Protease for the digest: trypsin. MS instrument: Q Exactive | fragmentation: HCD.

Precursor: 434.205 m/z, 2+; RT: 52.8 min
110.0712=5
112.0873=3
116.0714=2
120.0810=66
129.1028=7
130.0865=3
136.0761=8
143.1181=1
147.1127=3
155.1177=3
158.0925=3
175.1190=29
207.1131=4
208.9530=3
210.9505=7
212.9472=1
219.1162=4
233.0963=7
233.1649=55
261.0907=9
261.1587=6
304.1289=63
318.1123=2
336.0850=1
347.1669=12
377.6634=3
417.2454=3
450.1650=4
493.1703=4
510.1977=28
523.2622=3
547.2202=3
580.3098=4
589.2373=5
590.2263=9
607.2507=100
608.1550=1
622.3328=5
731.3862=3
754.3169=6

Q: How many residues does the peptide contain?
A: Residue count: 7.

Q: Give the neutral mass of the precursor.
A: 866.395 Da = 2 × (m/z − 1.00728).

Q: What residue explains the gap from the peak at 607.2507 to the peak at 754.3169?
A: Observed difference: 147.0662. Matching residue: phenylalanine (F). Residue mass: 147.0684.

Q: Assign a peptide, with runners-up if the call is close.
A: IFPM[Dioxidation]GDR (confidence 90%)

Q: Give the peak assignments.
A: 175.1190 -> y1 | 347.1669 -> y3 | 510.1977 -> y4 | 607.2507 -> y5 | 304.1289 -> y5^2+ | 754.3169 -> y6 | 377.6634 -> y6^2+ | 261.1587 -> b2 | 158.0925 -> y1-NH3 | 493.1703 -> y4-NH3 | 589.2373 -> y5-H2O | 590.2263 -> y5-NH3 | 233.1649 -> a2 | 233.0963 -> int PM[Dioxidation]-CO | 261.0907 -> int PM[Dioxidation] | 318.1123 -> int PM[Dioxidation]G | 336.0850 -> int M[Dioxidation]GD | 112.0873 -> immonium R-NH3 | 120.0810 -> immonium F

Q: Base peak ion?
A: That peak, m/z 607.2507, is y5: the last 5 residues (PMGDR), charge 1+.

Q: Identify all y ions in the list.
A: y1, y3, y4, y5 and y6.

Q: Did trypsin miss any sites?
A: None were missed.